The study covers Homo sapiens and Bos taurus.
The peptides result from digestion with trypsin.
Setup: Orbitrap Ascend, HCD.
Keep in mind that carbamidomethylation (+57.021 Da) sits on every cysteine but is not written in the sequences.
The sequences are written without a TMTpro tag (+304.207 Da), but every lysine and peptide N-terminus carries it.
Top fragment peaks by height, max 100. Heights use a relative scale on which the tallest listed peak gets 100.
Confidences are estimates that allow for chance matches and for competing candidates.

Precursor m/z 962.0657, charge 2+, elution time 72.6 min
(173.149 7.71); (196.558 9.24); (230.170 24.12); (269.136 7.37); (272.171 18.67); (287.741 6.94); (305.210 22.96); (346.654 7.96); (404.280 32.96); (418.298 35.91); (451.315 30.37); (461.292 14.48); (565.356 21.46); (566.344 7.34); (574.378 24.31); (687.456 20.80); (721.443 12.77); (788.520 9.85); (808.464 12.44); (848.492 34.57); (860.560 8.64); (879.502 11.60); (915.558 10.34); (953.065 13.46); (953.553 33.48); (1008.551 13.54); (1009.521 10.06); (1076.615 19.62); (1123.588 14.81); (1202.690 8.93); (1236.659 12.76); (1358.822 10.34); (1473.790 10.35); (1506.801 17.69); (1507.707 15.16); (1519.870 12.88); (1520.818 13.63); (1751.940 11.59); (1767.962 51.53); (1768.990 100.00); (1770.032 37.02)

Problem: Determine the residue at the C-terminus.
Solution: Lysine (K)

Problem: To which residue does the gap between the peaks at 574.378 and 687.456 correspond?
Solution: A difference of 113.078 is observed; it matches leucine or isoleucine (L/I), residue mass 113.084.

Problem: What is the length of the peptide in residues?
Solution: 13 amino acid residues.

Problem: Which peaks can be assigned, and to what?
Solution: 451.315 y1, 565.356 y2, 721.443 y4, 808.464 y5, 879.502 y6, 1008.551 y7, 1123.588 y8, 1236.659 y9, 1519.870 y12, 404.280 b1, 461.292 b2, 574.378 b3, 687.456 b4, 915.558 b6, 1202.690 b9, 953.065 precursor-H2O^2, 953.553 precursor-NH3^2, 305.210 whole tag

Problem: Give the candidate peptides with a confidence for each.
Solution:
1. VGILLDEASGVNK (99%)

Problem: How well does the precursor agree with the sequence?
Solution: The computed m/z is 962.0740; the error is therefore -8.6 ppm.